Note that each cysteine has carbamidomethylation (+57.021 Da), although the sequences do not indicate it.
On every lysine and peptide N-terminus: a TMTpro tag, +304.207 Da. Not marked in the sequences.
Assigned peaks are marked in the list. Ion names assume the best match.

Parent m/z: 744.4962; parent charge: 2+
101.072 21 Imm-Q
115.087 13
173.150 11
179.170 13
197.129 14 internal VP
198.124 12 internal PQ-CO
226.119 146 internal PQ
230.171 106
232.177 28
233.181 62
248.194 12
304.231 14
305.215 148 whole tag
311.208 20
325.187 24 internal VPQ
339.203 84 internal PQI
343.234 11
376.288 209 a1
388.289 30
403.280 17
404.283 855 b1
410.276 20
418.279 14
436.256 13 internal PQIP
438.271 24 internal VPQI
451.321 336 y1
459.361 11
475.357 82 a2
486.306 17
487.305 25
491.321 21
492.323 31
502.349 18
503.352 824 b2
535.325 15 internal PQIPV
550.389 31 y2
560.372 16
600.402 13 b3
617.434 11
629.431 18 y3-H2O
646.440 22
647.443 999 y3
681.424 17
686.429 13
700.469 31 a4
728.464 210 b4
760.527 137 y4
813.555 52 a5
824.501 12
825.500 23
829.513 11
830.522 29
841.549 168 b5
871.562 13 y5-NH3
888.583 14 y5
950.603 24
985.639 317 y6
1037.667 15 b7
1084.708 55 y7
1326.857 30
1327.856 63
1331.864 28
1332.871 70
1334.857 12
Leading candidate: VVPQIPVK
How sure: confident, 99%
Modified residues: only the fixed ones; Precursor error: +3.1 ppm; Share of listed intensity explained: 85%; Bond coverage: 7 of 7; Source protein: N-acetylglucosamine-6-phosphate deacetylase (AMDHD2, Q9Y303); Taxon: Homo sapiens; Stretches of unproven order: none

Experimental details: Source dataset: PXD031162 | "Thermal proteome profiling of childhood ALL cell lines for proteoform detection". Biological source: Homo sapiens. Sample details: material: cells; health: childhood B cell precursor acute lymphoblastic leukemia; extract: soluble protein after heat treatment; fraction: 56. Digest: trypsin. The instrument in this experiment was Q Exactive HF; ions were fragmented by HCD.